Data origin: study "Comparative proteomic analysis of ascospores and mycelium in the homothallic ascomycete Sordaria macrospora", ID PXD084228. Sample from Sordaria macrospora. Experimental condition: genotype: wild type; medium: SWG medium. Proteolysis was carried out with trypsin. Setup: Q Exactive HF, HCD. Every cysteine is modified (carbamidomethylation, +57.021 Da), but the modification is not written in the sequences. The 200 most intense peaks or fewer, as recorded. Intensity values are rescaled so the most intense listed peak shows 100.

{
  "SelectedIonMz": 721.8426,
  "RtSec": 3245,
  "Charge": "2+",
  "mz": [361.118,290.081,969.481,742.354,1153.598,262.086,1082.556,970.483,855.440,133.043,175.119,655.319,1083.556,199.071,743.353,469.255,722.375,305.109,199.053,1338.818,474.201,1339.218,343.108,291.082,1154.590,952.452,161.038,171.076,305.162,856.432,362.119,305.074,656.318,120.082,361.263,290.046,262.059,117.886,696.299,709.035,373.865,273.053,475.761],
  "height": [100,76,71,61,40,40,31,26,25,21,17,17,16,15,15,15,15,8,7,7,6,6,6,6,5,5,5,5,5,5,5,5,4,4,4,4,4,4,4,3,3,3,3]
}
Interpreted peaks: 120.08 -> imm. F, 133.04 -> a(1), 175.12 -> y(1), 262.09 -> a(2), 290.08 -> b(2), 291.08 -> b(2) isotope, 305.16 -> y(2)-NH3, 343.11 -> b(3)-H2O, 361.12 -> b(3), 362.12 -> b(3) isotope, 469.26 -> y(3), 474.20 -> b(4), 655.32 -> y(5), 656.32 -> y(5) isotope, 742.35 -> y(6), 743.35 -> y(6) isotope, 855.44 -> y(7), 952.45 -> y(8)-NH3, 969.48 -> y(8), 970.48 -> y(8) isotope, 1082.56 -> y(9), 1083.56 -> y(9) isotope, 1153.60 -> y(10)
Candidate: CEALNISGEFFR
Match probability: 99%
Modified residues: only the fixed ones; Molecular formula: C63H95N17O20S; Calculated mass: 1441.6660 Da; Mass error: +3.2 ppm; Explained intensity: 84%; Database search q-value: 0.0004; Protein match: 60S ribosomal protein L16 (SMACR_03924, A0A8S9A469); Residues: 39-50; Species: Sordaria macrospora; Neutral mass: 1441.671 Da